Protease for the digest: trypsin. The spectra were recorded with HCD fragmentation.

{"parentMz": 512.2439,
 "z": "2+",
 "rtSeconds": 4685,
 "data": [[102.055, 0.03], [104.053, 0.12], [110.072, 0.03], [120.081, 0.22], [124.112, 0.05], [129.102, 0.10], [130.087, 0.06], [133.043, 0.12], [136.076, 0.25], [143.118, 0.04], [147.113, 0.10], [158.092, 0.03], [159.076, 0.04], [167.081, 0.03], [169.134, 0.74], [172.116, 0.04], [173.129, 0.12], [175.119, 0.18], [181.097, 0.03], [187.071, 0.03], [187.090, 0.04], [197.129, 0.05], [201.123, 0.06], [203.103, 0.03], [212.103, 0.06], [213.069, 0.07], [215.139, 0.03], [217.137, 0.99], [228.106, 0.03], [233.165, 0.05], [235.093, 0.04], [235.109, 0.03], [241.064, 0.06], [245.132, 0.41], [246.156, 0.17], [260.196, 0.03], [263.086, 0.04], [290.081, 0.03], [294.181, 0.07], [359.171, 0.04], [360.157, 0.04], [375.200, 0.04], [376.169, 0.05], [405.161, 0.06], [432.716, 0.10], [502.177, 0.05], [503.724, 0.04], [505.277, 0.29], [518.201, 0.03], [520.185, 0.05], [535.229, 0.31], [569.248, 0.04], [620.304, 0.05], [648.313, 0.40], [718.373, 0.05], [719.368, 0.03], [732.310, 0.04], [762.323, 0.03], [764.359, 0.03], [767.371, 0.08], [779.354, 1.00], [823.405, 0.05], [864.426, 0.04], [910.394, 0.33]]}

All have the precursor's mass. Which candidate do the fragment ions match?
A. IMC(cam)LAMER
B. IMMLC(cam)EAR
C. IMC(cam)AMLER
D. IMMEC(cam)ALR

B = IMMLC(cam)EAR.

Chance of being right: 99%
Identified fragments: 175.119 = y1 +R; 246.156 = y2 +A; 375.200 = y3 +E; 535.229 = y4 +C(cam); 648.313 = y5 +L; 779.354 = y6 +M; 910.394 = y7 +M; 245.132 = b2 +IM; 376.169 = b3 +M; 158.092 = y1-NH3; 518.201 = y4-NH3; 762.323 = y6-NH3; 217.137 = a2; 503.724 = p-NH3(2+); 235.093 = int MM-CO; 263.086 = int MM; 290.081 = int C(cam)E; 405.161 = int MLC(cam); 102.055 = E immonium; 104.053 = M immonium; 133.043 = C(cam) immonium